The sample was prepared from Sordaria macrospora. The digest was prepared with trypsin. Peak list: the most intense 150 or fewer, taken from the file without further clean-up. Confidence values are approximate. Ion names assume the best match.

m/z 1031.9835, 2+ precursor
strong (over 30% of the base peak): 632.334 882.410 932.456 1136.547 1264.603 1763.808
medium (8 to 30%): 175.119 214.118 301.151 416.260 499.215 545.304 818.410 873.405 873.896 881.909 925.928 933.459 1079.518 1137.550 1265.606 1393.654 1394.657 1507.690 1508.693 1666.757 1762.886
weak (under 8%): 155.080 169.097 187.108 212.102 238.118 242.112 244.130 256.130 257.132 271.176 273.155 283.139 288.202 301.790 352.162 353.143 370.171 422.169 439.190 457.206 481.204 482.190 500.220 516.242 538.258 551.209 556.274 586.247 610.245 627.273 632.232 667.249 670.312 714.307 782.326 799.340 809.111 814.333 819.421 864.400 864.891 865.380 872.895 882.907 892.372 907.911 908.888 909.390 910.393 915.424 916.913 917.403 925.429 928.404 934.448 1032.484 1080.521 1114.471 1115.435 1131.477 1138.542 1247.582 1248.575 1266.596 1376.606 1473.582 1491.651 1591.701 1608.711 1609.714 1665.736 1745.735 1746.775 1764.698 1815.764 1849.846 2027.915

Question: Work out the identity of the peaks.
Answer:
ion	m/z
y1 +R	175.12
y2 +L	288.20
y3 +Q	416.26
y4 +E	545.30
y5 +S	632.33
y6 +W	818.41
y7 +N	932.46
y8 +F	1079.52
y9 +G	1136.55
y10 +Q	1264.60
y11 +E	1393.65
y12 +N	1507.69
y14 +GT	1665.74
y15²⁺ +P	881.91
y16 +S	1849.85
y16²⁺	925.43
b3 +GGV	214.12
b4 +S	301.15
b7 +PGT	556.27
b8 +N	670.31
y2-NH3	271.18
y7-NH3	915.42
y10-NH3	1247.58
y11-NH3	1376.61
y13-NH3	1591.70
y15-H2O²⁺	872.90
y15-NH3²⁺	873.41
y16-NH3²⁺	916.91
b4-H2O	283.14
b7-H2O	538.26
b9-NH3	782.33
b10-H2O	909.39
b12-NH3	1114.47
a4	273.16
internal-PG	155.08
internal-VS-H2O	169.10
internal-VS	187.11
internal-PGT-H2O	238.12
internal-SPG	242.11
internal-GVS	244.13
internal-PGT	256.13
internal-PGTN	370.17
internal-PGTNE	499.22
internal-PGTNEQ	627.27
internal-PGT isotope	257.13
internal-PGTNE isotope	500.22
y6 isotope	819.42
b10-H2O isotope	910.39
y7 isotope	933.46
y8 isotope	1080.52
y9 isotope	1137.55
y10-NH3 isotope	1248.58
y10 isotope	1265.61
y11 isotope	1394.66
y12 isotope	1508.69

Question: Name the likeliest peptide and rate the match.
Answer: GGVSPGTNEQGFNWSEQLR - 0.99

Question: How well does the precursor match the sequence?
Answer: Error in ppm: +1.0 (calculated m/z 1031.9825).